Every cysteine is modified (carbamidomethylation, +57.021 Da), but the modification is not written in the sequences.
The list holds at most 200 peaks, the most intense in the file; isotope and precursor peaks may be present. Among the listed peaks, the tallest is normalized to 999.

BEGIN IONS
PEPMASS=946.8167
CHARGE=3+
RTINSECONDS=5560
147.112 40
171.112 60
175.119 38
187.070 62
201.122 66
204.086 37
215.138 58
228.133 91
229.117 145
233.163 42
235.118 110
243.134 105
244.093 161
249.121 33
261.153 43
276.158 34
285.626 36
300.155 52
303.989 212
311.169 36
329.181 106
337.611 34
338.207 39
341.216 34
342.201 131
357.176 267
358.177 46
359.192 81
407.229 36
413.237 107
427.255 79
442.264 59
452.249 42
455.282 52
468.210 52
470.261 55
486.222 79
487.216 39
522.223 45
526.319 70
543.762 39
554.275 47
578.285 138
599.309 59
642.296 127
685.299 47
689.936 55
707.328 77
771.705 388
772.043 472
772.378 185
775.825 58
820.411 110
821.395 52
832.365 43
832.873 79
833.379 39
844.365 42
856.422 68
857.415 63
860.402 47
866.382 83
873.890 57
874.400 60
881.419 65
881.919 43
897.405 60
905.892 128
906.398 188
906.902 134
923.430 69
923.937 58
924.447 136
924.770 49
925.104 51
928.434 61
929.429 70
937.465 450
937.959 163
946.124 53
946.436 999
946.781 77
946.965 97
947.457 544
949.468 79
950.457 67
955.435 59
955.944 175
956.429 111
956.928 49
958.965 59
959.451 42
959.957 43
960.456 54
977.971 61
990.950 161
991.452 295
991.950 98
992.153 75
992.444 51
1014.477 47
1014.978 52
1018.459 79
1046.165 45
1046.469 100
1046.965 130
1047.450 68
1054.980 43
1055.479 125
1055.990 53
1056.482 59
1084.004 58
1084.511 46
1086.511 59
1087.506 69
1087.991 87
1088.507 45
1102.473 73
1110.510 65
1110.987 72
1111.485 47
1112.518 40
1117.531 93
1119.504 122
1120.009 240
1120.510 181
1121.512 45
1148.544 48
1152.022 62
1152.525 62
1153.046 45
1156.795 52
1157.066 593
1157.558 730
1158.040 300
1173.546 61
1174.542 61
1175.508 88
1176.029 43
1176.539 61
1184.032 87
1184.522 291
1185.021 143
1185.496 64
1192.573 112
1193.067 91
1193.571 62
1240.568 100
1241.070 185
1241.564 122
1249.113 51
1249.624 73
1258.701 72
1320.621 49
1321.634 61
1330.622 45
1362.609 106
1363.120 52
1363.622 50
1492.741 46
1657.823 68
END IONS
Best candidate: VEILAPPNGSVPGDRITFDAFPGEPDK (probable)
Formula: C128H196N32O41; Precursor mass error: +1.7 ppm; Intensity explained: 16%; Cleavages seen: 10 of 26; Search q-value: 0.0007; Protein: Aminoacyl tRNA synthetase complex interacting multifunctional protein 1 (AIMP1, Q3ZBX5); Location: 246-272; Taxon: Bos taurus; Residues the ladder does not order: V1-E2, P6-V11, P12-D14, R15-D19, A20-F21, P22-E24, P25-D26
Ions assigned: 147.112 = y1, 201.122 = a2, 229.117 = b2, 342.201 = b3, 359.192 = y3, 455.282 = b4, 526.319 = b5, 642.296 = y6, 860.402 = y8, 881.419 = y16(2+), 881.919 = y16(2+) M+1, 1148.544 = y22-NH3(2+), 1157.066 = y22(2+), 1157.558 = y22(2+) M+1, 1192.573 = y23(2+), 1193.067 = y23(2+) M+1, 1193.571 = y23(2+) M+2, 1249.113 = y24(2+), 1249.624 = y24(2+) M+1, 1492.741 = y13

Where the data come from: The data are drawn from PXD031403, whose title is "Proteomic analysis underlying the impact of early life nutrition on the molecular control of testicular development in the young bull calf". Sample source (organism): Bos taurus. Recorded for this sample: material: testes parenchyma. The digestion used trypsin. Instrument used: Q Exactive. Fragmentation used: HCD.